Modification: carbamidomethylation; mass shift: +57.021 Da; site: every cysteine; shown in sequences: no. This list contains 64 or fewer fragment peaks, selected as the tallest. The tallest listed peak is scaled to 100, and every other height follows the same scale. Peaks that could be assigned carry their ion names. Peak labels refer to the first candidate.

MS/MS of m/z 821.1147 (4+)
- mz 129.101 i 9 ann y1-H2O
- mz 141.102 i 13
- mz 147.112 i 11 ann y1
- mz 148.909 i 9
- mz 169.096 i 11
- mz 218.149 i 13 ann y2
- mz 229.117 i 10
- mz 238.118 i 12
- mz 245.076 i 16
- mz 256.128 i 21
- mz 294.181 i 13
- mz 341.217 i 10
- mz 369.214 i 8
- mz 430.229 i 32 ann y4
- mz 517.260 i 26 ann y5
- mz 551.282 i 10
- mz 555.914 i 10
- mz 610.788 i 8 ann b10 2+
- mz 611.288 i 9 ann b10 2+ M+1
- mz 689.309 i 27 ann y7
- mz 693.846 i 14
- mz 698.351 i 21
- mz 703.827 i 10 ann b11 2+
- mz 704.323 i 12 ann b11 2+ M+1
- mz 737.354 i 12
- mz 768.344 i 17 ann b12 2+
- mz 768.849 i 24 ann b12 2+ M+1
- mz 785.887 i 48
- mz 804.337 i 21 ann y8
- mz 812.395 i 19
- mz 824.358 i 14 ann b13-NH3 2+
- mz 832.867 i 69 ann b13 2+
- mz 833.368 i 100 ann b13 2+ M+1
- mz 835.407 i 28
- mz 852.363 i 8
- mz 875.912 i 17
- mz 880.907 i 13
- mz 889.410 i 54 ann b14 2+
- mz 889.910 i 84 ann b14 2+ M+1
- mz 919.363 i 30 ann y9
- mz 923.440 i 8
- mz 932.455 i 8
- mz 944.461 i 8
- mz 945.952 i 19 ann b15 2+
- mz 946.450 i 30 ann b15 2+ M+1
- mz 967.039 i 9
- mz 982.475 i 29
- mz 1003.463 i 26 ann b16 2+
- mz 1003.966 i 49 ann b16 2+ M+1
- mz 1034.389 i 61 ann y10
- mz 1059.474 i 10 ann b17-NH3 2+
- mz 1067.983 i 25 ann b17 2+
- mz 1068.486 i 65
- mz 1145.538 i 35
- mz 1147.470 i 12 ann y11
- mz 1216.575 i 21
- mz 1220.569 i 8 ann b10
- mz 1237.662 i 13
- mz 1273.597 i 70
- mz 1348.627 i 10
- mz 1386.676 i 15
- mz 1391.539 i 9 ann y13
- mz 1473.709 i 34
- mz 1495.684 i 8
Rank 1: RKEEEPAHENWEELLDELDDDGDSPDAK
Certainty: 99%
Other candidates: none
Molecular formula: C137H205N37O57
Calculated monoisotopic mass: 3280.4280 Da
Share of listed intensity explained: 56%
Bonds covered: 16 of 27
From protein: Eukaryotic translation initiation factor 5B (TGME49_214270, S8GDQ5)
Protein positions: 465-492
Protein's organism: Toxoplasma gondii
Precursor neutral mass: 3280.430 Da
Probably mixed in: APSLGAYFHFEQFK/2 at m/z 821.41, with b2 (169.096), b3 (256.128), y2 (294.181), b4 (369.214), y4 (551.282), y5 (698.351), y6 (835.407), b9 (944.461), y7 (982.475), y8 (1145.538), y9 (1216.575), y10 (1273.597), b12 (1348.627), y11 (1386.676), y12 (1473.709)

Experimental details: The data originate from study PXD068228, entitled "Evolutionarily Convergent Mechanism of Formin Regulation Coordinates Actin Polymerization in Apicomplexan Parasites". The sample was sourced from Toxoplasma gondii ME49. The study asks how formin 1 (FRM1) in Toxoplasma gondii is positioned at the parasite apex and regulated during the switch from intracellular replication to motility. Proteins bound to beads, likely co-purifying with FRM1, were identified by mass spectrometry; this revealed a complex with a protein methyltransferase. The digestion used trypsin. The instrument in this experiment was Orbitrap Eclipse.